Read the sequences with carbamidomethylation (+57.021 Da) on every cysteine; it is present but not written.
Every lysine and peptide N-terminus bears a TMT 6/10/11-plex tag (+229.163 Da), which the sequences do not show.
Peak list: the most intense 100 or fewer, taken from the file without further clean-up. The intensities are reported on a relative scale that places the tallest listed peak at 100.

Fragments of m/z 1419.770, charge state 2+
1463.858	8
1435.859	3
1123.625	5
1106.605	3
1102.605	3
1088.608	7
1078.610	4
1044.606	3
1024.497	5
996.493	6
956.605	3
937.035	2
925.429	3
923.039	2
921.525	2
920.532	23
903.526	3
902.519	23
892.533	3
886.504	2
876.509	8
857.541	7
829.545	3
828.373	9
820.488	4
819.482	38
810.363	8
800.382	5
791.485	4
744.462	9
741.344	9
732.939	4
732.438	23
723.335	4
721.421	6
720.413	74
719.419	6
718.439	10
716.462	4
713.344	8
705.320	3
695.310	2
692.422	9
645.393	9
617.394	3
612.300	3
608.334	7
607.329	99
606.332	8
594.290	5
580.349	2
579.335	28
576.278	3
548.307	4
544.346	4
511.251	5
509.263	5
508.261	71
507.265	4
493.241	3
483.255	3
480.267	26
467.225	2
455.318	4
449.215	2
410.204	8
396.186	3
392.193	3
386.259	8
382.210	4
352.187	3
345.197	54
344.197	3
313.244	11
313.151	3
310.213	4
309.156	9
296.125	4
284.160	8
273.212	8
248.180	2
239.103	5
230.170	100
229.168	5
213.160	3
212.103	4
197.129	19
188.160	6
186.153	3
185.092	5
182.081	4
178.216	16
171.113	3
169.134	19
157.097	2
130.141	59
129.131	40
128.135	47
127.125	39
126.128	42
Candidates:
- DYVIVTWKPPNTTTESPVIGY (firm)
Modifications: only the fixed ones
Chemical formula: C127[13C]8H206N26[15N]2O38
Monoisotopic mass: 2837.5257 Da
Bonds covered: 15 of 20
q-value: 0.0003
Source protein: Myomesin 2 (Myom2, Q14BI5)
Residues: 397-417
Termini: one end was not made by the enzyme
Fragment matches: tag reporter at 126.128; tag reporter at 127.125; tag reporter at 128.135; tag reporter at 129.131; tag reporter at 130.141; internal SP-28 at 157.097; internal PV-28 at 169.134; internal IG at 171.113; y1 at 182.081; internal SP at 185.092; internal PV at 197.129; internal PN at 212.103; internal VI at 213.160; tag ion at 230.170; y2 at 239.103; internal SPV at 284.160; internal PPN at 309.156; internal PVI at 310.213; internal PNT at 313.151; b1 at 345.197; y3 at 352.187; internal PPNT at 410.204; internal KP at 455.318; a2 at 480.267; b2 at 508.261; b2 iso1 at 509.263; internal PPNTT at 511.251; internal WK at 544.346; y5 at 548.307; a3 at 579.335; b3 at 607.329; b3 iso1 at 608.334; internal PPNTTT at 612.300; internal TWK at 645.393; a4 at 692.422; b4 at 720.413; b4 iso1 at 721.421; internal VTWK at 744.462; a5 at 791.485; b5 at 819.482; b5 iso1 at 820.488; b11^2 at 886.504; a6 at 892.533; b6-18 at 902.519; b6-18 iso1 at 903.526; b6 at 920.532; b12^2 at 937.035; a7 at 1078.610; b7-18 at 1088.608; b15^2 at 1102.605; b7 at 1106.605; b8 at 1463.858

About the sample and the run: Sample origin: Mus musculus. Experimental condition: run type: fraction series; material: tibialis anterior muscle. enzyme=trypsin. Fragmentation: HCD; instrument: LTQ Orbitrap Elite.